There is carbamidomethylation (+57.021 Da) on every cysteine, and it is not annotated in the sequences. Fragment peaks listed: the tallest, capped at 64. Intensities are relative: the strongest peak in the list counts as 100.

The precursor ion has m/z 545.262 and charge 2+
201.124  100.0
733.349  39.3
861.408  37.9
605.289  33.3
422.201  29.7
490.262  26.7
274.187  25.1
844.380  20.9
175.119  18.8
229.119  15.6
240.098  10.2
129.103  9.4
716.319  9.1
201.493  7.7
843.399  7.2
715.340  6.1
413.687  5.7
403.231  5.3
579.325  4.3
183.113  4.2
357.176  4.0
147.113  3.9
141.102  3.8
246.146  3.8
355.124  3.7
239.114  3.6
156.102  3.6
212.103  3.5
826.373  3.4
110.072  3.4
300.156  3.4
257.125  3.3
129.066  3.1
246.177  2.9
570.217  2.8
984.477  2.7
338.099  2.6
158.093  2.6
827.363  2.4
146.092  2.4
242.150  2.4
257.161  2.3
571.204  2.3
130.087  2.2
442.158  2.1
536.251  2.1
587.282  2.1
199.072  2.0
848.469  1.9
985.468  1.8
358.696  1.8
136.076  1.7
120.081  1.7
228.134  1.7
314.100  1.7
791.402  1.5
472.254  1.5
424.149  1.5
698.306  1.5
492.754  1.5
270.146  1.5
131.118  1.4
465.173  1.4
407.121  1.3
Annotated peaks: 175.12 = y1 | 274.19 = y2 | 403.23 = y3 | 490.26 = y4 | 605.29 = y5 | 733.35 = y6 | 861.41 = y7 | 229.12 = b2 | 357.18 = b3 | 158.09 = y1-NH3 | 257.16 = y2-NH3 | 472.25 = y4-H2O | 587.28 = y5-H2O | 715.34 = y6-H2O | 716.32 = y6-NH3 | 843.40 = y7-H2O | 844.38 = y7-NH3 | 422.20 = y7-H2O^2 | 201.12 = a2 | 242.15 = internal IQ | 257.13 = internal QQ
Possible identities: {"DIQQDSEVR": 0.99}
Formula: C43H72N14O19
Calculated mass: 1088.5098 Da
Cleavages seen: 7 of 8
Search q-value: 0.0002
Protein's organism: Tenebrio molitor
Measured neutral mass: 1088.509 Da
Order not fixed by the main ion series: D1-I2

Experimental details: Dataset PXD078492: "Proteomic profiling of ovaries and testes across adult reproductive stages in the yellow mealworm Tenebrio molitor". Species: Tenebrio molitor. Experimental condition: material: ovary; time: 1 days post-eclosion. The proteins underwent trypsin digestion. The spectra come from Q Exactive HF, and fragmentation was by HCD.